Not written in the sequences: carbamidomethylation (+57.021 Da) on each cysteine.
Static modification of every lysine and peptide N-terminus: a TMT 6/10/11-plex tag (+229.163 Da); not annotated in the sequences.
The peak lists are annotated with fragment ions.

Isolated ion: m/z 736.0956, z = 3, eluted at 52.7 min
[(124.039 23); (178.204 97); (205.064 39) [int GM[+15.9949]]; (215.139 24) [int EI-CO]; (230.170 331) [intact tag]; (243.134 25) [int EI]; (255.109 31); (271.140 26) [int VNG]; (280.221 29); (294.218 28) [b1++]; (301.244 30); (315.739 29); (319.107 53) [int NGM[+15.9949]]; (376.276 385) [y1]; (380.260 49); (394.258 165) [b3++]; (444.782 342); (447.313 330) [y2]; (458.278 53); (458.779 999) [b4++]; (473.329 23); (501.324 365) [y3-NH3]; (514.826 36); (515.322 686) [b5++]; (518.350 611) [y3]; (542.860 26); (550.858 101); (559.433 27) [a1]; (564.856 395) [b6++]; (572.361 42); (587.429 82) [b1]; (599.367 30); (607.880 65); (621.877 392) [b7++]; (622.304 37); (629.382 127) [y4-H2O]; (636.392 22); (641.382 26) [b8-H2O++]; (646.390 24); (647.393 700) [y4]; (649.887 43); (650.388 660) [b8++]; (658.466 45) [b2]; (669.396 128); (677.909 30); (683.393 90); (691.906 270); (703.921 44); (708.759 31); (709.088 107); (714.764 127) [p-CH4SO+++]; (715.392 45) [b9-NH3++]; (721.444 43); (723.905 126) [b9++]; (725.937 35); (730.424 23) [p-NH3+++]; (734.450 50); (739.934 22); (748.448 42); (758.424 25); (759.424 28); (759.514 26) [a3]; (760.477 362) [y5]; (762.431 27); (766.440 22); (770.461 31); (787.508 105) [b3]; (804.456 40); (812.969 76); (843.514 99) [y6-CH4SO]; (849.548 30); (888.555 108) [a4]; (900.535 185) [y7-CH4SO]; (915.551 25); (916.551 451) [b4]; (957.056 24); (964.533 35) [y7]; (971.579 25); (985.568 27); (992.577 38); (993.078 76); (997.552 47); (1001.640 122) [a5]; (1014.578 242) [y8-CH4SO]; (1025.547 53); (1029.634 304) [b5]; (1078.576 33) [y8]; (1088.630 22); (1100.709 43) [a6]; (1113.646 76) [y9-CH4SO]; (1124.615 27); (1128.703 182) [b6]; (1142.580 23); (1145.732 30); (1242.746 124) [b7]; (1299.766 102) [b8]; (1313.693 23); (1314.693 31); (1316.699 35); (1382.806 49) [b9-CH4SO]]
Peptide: KAEEIVNGM[+15.9949]IEAAK, probability 99%
Modified residues: oxidation on M9 | Elemental formula: C88[13C]12H171N20[15N]3O29S | Calculated mass: 2205.2647 Da | Mass error: +0.1 ppm | Order not shown by the fragments: none

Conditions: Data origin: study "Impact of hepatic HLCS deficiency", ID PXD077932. The sample analysed here came from Mus musculus. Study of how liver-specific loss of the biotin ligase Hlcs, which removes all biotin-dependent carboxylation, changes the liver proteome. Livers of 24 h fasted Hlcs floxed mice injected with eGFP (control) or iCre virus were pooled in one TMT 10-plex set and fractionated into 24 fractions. The sample: run type: fraction series; material: liver; genotype: Hlcs floxed; time: 24 h fasted; tmt mix: eGFP-injected control and iCre-injected Hlcs liver knockout; fraction: 4. The protein sample was treated with trypsin for digestion. Spectra from Orbitrap Fusion Lumos, fragmentation method HCD.